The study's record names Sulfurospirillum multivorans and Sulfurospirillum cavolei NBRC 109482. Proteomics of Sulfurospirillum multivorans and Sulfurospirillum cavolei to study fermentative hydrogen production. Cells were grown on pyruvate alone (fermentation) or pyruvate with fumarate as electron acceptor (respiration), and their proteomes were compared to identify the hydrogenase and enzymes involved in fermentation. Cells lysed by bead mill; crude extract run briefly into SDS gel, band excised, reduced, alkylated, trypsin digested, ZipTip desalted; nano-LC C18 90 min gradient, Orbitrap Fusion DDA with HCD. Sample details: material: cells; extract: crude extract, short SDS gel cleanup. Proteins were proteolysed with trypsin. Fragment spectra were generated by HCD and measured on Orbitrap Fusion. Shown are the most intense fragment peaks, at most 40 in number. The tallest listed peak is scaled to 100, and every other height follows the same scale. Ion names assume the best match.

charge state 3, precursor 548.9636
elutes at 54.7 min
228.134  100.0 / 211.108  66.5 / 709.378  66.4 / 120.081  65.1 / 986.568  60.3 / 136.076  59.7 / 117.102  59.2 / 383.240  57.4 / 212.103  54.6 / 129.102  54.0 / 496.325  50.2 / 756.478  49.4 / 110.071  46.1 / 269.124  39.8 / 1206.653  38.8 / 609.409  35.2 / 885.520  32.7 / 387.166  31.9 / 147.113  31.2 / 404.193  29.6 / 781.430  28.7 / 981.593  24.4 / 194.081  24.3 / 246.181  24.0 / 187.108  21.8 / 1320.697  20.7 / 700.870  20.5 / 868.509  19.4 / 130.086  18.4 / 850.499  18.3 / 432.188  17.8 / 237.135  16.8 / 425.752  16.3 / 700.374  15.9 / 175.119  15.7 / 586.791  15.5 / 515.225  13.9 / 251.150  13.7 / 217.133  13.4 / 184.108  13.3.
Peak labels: 110.07 (imm H), 120.08 (imm F), 129.10 (y1-H2O), 130.09 (y1-NH3), 136.08 (imm Y), 147.11 (y1), 184.11 (internal PN-CO), 211.11 (b2-NH3), 212.10 (internal PN), 228.13 (b2), 237.14 (internal HV), 246.18 (y2), 251.15 (internal LH), 269.12 (internal PNG), 383.24 (y3), 432.19 (internal PNGY), 496.33 (y4), 609.41 (y5), 700.37 (y12-H2O 2+), 700.87 (y12-NH3 2+), 709.38 (y12 2+), 756.48 (y6), 885.52 (y7), 986.57 (y8), 1206.65 (y10), 1320.70 (y11)
Proposed sequence: VQPNGYTEFILHVK
Certainty: very strong, 99%
Precursor mass error: +1.1 ppm; Intensity explained: 76%; Observed mass: 1643.869 Da